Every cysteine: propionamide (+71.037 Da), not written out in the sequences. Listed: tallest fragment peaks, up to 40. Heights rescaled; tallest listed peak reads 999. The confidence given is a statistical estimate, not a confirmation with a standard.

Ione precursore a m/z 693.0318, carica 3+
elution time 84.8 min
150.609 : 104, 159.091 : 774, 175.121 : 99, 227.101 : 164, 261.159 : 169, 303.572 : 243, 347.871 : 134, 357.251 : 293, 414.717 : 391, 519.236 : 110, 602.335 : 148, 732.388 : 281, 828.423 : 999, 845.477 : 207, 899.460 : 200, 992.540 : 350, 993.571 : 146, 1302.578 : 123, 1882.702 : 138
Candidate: KEDLVFIFWAPECAPLK [90%]
Calculated mass: 2076.0754 Da
Share of listed intensity explained: 78%
Bonds covered: 7 of 16
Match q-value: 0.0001
Source protein: Cofilin-1 (CFL1, Q5E9F7)
Position in protein: 96-112
Organism: Bos taurus
Residues the ladder does not order: K1-F6, P11-E12, C13-A14, P15-K17
Explained peaks: 159.091 is imm W, 227.101 is int PE, 261.159 is int FI, 357.251 is y3+, 414.717 is y7++, 602.335 is y5+, 732.388 is b6+, 828.423 is y7+, 845.477 is b7+, 899.460 is y8+, 992.540 is b8+

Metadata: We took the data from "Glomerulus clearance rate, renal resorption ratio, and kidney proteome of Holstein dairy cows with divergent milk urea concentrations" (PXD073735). Origin (species): Bos taurus. Recorded for this sample: strain: German Holstein; material: kidney cortex and medulla; medium: total mixed ration, 15% crude protein. The protein sample was treated with trypsin for digestion. Acquisition instrument: Q Exactive HF.